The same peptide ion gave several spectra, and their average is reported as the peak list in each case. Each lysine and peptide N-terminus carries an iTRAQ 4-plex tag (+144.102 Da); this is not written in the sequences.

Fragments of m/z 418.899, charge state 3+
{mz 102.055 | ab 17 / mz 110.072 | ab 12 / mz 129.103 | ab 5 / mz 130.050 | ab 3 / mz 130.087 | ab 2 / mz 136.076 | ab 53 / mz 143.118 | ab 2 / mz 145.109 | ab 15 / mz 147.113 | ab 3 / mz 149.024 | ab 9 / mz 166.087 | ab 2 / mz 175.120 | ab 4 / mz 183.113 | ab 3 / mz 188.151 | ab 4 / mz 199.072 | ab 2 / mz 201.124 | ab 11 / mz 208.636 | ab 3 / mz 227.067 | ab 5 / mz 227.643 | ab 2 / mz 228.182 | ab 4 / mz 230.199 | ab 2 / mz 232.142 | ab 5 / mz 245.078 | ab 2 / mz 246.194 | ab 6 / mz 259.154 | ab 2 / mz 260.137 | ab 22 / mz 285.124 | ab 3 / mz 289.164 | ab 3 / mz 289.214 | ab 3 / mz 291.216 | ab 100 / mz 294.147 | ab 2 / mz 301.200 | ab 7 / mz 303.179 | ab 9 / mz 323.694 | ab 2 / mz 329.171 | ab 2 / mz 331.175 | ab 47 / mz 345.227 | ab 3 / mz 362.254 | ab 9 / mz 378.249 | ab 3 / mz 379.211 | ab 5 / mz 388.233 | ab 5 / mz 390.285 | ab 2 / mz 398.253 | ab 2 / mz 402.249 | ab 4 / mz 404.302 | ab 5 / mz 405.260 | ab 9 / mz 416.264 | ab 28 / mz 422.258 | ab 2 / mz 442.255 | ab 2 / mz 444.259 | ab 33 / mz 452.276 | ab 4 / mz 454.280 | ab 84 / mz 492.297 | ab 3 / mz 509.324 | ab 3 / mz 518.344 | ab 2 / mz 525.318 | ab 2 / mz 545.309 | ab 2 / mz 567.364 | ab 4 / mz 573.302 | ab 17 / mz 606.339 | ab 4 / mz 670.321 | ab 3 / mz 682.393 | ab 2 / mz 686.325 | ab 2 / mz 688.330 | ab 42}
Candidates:
1. DAIEDIYK 0.99
Monoisotopic mass: 1253.6747 Da; Share of listed intensity explained: 74%
Labelled peaks:
102.055,imm E
136.076,imm Y
145.109,intact tag
227.067,internal ED-18
227.643,y2^2+
232.142,a1
245.078,internal ED
260.137,b1
291.216,y1
303.179,a2
331.175,b2
416.264,a3
444.259,b3
454.280,y2
545.309,a4
567.364,y3
573.302,b4
670.321,b5-18
682.393,y4
688.330,b5

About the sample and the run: Sampled organism(s): Plasmodium falciparum. The technique used to fragment the peptides was HCD.